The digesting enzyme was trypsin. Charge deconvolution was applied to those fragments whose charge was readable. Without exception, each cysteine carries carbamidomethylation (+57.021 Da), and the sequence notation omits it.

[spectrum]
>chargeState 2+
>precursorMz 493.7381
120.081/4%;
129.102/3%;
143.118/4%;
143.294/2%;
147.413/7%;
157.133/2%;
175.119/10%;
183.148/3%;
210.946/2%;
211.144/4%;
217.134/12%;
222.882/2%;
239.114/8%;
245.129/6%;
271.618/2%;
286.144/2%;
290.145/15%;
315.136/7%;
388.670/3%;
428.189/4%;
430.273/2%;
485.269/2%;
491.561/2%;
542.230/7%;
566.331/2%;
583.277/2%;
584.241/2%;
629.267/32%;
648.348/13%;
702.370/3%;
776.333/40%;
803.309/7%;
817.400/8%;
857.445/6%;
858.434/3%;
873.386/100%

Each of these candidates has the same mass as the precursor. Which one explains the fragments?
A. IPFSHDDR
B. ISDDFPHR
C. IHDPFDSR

A (IPFSHDDR). Ion matches (b and y): 10 for A, 2 for B and 2 for C.

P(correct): 0.99
Peak identities:
- y1 +R, 175.119
- y2 +D, 290.145
- y4 +HD, 542.230
- y4^2+, 271.618
- y5 +S, 629.267
- y5^2+, 315.136
- y6 +F, 776.333
- y6^2+, 388.670
- y7 +P, 873.386
- b2 +IP, 211.144
- y7-H2O^2+, 428.189
- a2, 183.148
- internal PF-CO, 217.134
- internal PF, 245.129
- imm(F), 120.081